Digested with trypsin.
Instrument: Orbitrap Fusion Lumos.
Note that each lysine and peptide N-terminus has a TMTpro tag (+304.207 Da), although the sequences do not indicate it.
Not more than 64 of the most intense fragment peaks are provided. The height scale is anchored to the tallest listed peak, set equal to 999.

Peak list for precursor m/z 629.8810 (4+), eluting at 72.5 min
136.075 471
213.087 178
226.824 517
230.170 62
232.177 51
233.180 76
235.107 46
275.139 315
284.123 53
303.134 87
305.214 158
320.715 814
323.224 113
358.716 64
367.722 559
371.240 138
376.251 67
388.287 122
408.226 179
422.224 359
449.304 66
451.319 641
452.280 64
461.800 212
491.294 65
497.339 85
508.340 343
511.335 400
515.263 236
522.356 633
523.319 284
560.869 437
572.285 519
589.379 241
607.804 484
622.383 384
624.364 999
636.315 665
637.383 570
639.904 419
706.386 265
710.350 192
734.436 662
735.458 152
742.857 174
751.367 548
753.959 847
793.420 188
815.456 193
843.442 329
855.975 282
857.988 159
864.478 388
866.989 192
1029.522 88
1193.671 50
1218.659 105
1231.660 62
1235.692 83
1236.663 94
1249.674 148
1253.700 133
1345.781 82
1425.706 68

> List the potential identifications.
{"KGQVVGTIDFQLNGK": "almost certain, 99%"}

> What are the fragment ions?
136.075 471 n/a
213.087 178 n/a
226.824 517 n/a
230.170 62 n/a
232.177 51 n/a
233.180 76 n/a
235.107 46 n/a
275.139 315 n/a
284.123 53 n/a
303.134 87 n/a
305.214 158 tag ion
320.715 814 n/a
323.224 113 n/a
358.716 64 n/a
367.722 559 n/a
371.240 138 n/a
376.251 67 n/a
388.287 122 n/a
408.226 179 n/a
422.224 359 n/a
449.304 66 n/a
451.319 641 y1
452.280 64 n/a
461.800 212 b3++
491.294 65 n/a
497.339 85 n/a
508.340 343 y2
511.335 400 b4++
515.263 236 n/a
522.356 633 n/a
523.319 284 n/a
560.869 437 b5++
572.285 519 n/a
589.379 241 b6++
607.804 484 n/a
622.383 384 y3
624.364 999 n/a
636.315 665 n/a
637.383 570 n/a
639.904 419 b7++
706.386 265 n/a
710.350 192 n/a
734.436 662 n/a
735.458 152 n/a
742.857 174 n/a
751.367 548 n/a
753.959 847 b9++
793.420 188 n/a
815.456 193 n/a
843.442 329 n/a
855.975 282 n/a
857.988 159 n/a
864.478 388 n/a
866.989 192 n/a
1029.522 88 n/a
1193.671 50 n/a
1218.659 105 n/a
1231.660 62 n/a
1235.692 83 n/a
1236.663 94 n/a
1249.674 148 n/a
1253.700 133 n/a
1345.781 82 n/a
1425.706 68 n/a
Probable co-eluting peptide: WTNHWNAGFTYTPDAK (4+), giving y2 522.356, y3 637.383, b3 706.386, y4 734.436, b4 843.442, b5 1029.522